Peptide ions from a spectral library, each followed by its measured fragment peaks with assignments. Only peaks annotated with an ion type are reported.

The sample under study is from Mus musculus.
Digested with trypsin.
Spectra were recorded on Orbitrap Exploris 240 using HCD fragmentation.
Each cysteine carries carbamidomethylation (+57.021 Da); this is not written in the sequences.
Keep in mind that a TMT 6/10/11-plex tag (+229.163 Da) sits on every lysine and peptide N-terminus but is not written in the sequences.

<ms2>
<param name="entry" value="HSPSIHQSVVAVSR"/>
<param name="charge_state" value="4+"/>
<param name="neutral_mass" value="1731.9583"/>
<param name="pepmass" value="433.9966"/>
<mz>110.071 143.118 158.092 171.113 175.119 184.118 227.634 230.170 245.124 262.151 266.125 339.234 339.520 361.221 367.229 432.256 444.748 454.260 508.777 531.324 543.288 552.290 630.393 638.345 717.424 723.434 733.420 751.430 845.484</mz>
<ab>100 7 7 7 24 5 7 33 10 15 5 4 7 14 26 43 14 14 20 27 22 8 6 10 11 8 6 23 4</ab>
<label>"Imm-H" "VA-28 internal" "y1-17" "VA internal" "y1" "b1^2" "b2^2" "whole tag" "y2-17" "y2" "HQ internal" "a1" "b7^3" "y3" "b1" "y4" "b6^2" "b2" "b7^2" "y5" "b8-18^2" "b8^2" "y6" "b4" "y7" "a5" "b5-18" "b5" "y8"</label>
</ms2>
Est. probability: 99%